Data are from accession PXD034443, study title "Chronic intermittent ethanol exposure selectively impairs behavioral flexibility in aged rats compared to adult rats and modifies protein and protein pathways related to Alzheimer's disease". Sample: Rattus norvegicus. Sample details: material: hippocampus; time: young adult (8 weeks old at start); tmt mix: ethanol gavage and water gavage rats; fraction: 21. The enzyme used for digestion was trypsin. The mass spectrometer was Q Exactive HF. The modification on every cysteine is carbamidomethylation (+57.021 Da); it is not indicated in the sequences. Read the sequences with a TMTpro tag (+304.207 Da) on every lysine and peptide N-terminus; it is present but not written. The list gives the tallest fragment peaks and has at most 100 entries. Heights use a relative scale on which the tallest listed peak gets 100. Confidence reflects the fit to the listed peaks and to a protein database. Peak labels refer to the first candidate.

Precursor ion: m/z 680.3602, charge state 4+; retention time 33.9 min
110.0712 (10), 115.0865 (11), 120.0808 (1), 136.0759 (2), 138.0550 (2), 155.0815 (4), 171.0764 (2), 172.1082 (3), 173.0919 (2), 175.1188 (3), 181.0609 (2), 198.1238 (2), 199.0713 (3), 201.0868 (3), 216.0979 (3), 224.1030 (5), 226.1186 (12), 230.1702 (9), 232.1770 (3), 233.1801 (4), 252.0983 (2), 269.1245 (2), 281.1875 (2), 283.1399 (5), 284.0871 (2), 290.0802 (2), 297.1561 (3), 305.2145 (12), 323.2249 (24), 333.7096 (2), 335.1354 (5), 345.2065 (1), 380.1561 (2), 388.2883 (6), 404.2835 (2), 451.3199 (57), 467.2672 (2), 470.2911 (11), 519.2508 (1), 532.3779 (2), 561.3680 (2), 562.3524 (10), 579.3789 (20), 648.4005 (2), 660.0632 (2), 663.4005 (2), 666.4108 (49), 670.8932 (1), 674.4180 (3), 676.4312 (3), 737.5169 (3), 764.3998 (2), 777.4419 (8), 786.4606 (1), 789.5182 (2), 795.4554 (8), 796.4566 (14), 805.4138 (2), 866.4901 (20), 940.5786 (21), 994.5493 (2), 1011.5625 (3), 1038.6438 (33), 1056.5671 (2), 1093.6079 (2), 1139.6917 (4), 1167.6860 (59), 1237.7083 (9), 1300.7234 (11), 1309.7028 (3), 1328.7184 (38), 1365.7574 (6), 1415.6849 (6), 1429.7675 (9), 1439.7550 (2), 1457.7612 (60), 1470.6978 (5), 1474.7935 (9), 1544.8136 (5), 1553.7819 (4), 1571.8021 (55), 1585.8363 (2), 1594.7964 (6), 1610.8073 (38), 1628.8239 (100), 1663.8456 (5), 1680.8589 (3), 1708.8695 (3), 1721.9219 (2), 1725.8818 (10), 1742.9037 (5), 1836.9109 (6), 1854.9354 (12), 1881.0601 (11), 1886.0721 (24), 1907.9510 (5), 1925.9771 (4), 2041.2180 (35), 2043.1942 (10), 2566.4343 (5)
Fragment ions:
451.3199	y_1
579.3789	y_2
666.4108	y_3
333.7096	y_3^2
795.4554	y_4
866.4901	y_5
994.5493	y_6
737.5169	b_1
470.2911	b_3^2
1038.6438	b_4
1167.6860	b_5
561.3680	y_2-18
562.3524	y_2-17
648.4005	y_3-18
777.4419	y_4-18
1309.7028	b_6-18
1553.7819	b_8-17
1610.8073	b_9-17
805.4138	b_9-18^2
1139.6917	a_5
269.1245	int(NGP)
283.1399	int(GPQ)
297.1561	int(PQA)
305.2145	tag ion
Plausible peptides:
1) KSDVECENGPQAESQK, 0.99
Precursor mass error: +0.2 ppm; Intensity explained: 35%; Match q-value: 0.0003